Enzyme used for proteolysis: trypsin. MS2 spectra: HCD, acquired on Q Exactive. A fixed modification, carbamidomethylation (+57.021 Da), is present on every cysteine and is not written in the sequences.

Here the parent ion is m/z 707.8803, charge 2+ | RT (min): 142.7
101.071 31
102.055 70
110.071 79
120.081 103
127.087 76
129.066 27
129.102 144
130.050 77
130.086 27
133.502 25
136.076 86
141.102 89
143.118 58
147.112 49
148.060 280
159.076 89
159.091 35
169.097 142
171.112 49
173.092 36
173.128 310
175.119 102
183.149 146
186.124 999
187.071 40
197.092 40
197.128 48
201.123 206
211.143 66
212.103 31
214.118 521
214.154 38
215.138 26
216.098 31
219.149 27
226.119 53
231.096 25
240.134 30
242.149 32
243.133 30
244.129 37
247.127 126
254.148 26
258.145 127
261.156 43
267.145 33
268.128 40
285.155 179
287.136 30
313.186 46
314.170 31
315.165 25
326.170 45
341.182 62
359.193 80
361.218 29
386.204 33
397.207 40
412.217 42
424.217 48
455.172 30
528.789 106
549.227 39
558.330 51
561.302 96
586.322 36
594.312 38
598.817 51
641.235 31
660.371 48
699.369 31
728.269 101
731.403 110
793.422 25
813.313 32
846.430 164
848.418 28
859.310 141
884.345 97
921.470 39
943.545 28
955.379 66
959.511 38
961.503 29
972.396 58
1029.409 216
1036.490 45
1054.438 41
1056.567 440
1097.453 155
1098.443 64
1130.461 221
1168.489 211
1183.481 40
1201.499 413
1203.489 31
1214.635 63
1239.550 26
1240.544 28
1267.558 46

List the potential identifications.
  SLGTPIDAVAESVR [99%]

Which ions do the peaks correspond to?
175.119 [y1]; 361.218 [y3]; 561.302 [y5]; 660.371 [y6]; 731.403 [y7]; 846.430 [y8]; 959.511 [y9]; 1056.567 [y10]; 528.789 [y10 2+]; 1214.635 [y12]; 201.123 [b2]; 258.145 [b3]; 359.193 [b4]; 598.817 [y12-H2O 2+]; 240.134 [b3-H2O]; 341.182 [b4-H2O]; 173.128 [a2]; 699.369 [p-NH3 2+]; 242.149 [AVA internal]; 326.170 [PID internal]; 397.207 [PIDA internal]; 102.055 [immonium E]

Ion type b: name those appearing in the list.
b2, b3 and b4.

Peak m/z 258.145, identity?
You are looking at b3 at m/z 258.145, which corresponds to the first 3 residues (SLG), charge 1+.

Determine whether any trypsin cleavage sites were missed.
Missed cleavages: none.

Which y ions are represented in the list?
y1, y3, y5, y6, y7, y8, y9, y10 and y12.